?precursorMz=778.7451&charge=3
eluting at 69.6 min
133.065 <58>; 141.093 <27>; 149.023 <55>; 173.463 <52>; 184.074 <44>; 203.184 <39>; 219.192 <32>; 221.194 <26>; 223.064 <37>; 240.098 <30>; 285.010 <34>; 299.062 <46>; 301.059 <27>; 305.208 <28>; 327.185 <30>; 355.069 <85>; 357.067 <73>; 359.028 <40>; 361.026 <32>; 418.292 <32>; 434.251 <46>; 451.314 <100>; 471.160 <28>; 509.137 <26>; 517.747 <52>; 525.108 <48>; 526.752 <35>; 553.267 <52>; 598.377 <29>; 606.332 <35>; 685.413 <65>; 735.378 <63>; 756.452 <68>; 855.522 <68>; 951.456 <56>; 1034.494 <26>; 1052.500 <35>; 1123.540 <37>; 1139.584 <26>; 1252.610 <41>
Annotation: [(451.31, "y1"), (598.38, "y2"), (685.41, "y3"), (756.45, "y4"), (855.52, "y5"), (434.25, "b1"), (606.33, "b3"), (735.38, "b4"), (951.46, "b6"), (1052.50, "b7"), (1123.54, "b8"), (1034.49, "b7-H2O")]
Match: (itraq8)-ETAETDTAEQVVASFK(itraq8) (99%)
Modifications: an iTRAQ 8-plex tag on the N-terminus and an iTRAQ 8-plex tag on K16; Precursor mass error: -3.3 ppm; Explained intensity: 36%; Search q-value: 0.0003; Measured neutral mass: 2333.213 Da

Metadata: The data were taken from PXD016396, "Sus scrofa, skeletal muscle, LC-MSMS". The sample is from Sus scrofa domesticus. Sample conditions: run type: fraction series; strain: Duroc x Landrace x Large White crossbred; material: longissimus dorsi skeletal muscle; multiplexed diets: control (1.31% lysine), lysine deficiency (0.83% lysine), lysine rescue, pooled reference; fraction: 8. The digest was prepared with trypsin. The measurements used Orbitrap Fusion as the mass spectrometer and HCD for fragmentation.